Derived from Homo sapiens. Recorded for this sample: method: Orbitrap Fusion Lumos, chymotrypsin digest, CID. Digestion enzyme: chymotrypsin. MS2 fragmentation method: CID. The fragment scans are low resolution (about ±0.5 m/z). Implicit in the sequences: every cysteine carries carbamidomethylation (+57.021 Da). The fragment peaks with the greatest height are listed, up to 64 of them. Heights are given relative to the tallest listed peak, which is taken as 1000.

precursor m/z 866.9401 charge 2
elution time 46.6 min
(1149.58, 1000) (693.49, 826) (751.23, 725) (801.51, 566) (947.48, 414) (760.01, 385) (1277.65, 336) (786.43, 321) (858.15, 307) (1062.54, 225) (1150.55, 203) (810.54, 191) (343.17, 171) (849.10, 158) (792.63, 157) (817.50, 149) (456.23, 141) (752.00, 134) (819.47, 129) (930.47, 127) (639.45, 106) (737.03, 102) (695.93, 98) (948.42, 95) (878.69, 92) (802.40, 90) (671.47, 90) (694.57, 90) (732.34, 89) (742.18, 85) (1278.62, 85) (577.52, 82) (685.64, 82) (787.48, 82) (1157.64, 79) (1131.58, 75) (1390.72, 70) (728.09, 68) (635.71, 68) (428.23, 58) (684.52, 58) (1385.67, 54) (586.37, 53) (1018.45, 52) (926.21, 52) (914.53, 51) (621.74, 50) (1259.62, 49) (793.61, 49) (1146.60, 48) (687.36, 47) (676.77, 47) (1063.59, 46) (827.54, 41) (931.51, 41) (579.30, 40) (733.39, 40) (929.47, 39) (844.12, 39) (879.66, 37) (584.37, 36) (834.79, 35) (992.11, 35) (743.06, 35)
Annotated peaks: y6 = 732.34, y7 = 819.47, y8 = 947.48, y9 = 1062.54, y10 = 1149.58, y11 = 1277.65, y11²⁺ = 639.45, y12 = 1390.72, y12²⁺ = 695.93, y13²⁺ = 760.01, y14²⁺ = 817.50, b3 = 343.17, b4 = 456.23, b5 = 584.37, b6 = 671.47, b7 = 786.43, b8 = 914.53, b10 = 1157.64, b10²⁺ = 579.30, b12 = 1385.67, b12²⁺ = 693.49, b13²⁺ = 737.03, b14²⁺ = 801.51, y8-H2O = 929.47, y8-NH3 = 930.47, y10-H2O = 1131.58, y11-H2O = 1259.62, a4 = 428.23, precursor-H2O²⁺ = 858.15, y6 isotope = 733.39, b7 isotope = 787.48, y8-NH3 isotope = 931.51, y8 isotope = 948.42, y9 isotope = 1063.59, y10 isotope = 1150.55, y11 isotope = 1278.62
Candidate sequences: {"VDQLKSDQSRLDSEL": "near certain"}
Molecular formula: C71H121N21O29
Matched intensity: 71%
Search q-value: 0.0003
Organism: Homo sapiens
Neutral mass: 1731.866 Da
Termini: one end was not made by the enzyme